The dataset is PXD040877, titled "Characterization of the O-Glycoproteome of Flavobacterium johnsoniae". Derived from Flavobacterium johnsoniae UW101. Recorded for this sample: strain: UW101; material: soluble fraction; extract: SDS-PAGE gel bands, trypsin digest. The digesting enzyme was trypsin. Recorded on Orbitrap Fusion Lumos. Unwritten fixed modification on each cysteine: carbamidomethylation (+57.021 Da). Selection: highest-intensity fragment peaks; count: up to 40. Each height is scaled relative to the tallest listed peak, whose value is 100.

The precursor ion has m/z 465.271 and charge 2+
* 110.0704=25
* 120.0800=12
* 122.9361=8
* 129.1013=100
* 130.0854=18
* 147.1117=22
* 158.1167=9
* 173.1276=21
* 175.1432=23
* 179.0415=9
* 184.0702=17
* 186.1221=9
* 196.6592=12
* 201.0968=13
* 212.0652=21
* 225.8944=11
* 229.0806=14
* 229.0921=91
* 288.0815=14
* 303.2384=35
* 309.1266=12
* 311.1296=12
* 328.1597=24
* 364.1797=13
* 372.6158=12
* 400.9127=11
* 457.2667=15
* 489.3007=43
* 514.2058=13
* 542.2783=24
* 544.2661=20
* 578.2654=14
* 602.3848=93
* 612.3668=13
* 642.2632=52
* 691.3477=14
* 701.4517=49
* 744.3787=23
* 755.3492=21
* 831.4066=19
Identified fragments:
ion	m/z
y1-18	129.1013
y5	602.3848
b2	229.0921
y6	701.4517
y4	489.3007
y2	303.2384
b3	328.1597
y1	147.1117
b2-17	212.0652
y1-17	130.0854
a2	201.0968
b3-17	311.1296
Top candidate: NNVLGEK(me2)K
Est. probability: 90%
Also possible: n/a
PTMs: dimethylation on K7
Calculated monoisotopic mass: 928.5342 Da
Share of listed intensity explained: 53%
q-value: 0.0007
Source protein: Chromosome partitioning protein ParA (Fjoh_4571, A5FB50)
Residues: 227-234
Protein's organism: Flavobacterium johnsoniae
Neutral mass: 928.527 Da
Residues the ladder does not order: G5-E6